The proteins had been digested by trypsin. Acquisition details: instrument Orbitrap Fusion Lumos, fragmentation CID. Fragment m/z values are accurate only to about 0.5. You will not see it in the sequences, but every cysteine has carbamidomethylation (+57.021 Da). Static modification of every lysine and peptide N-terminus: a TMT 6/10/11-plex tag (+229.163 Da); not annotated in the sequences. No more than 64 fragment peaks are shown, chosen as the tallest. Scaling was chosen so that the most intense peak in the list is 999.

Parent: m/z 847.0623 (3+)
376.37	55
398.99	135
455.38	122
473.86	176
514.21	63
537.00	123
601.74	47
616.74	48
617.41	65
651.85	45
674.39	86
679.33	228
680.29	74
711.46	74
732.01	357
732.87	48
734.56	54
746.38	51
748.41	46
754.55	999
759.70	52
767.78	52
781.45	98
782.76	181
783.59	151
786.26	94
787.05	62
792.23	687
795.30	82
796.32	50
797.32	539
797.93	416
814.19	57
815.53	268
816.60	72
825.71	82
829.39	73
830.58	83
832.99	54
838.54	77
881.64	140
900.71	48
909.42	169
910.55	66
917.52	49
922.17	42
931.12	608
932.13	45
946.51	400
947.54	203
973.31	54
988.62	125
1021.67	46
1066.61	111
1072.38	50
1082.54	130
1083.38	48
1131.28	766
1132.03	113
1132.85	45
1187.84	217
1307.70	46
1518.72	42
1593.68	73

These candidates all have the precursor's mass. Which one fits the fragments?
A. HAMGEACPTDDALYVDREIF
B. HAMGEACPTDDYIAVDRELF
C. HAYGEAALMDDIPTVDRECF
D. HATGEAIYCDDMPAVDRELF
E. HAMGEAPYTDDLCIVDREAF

Candidate D.

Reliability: 99%
Marked peaks: 398.99: b6^2+ | 455.38: b7^2+ | 473.86: y8^2+ | 537.00: b8^2+ | 616.74: b9^2+ | 674.39: b10^2+ | 679.33: y5 | 680.29: y5 13C | 732.01: b11^2+ | 734.56: y12^2+ | 754.55: b18^3+ | 792.23: b19^3+ | 797.32: b12^2+ | 881.64: b14^2+ | 909.42: b7 | 910.55: b7 13C | 931.12: b15^2+ | 946.51: y8 | 947.54: y8 13C | 988.62: b16^2+ | 1066.61: b17^2+ | 1072.38: b8 | 1131.28: b18^2+ | 1187.84: b19^2+ | 1307.70: y11 | 1593.68: b12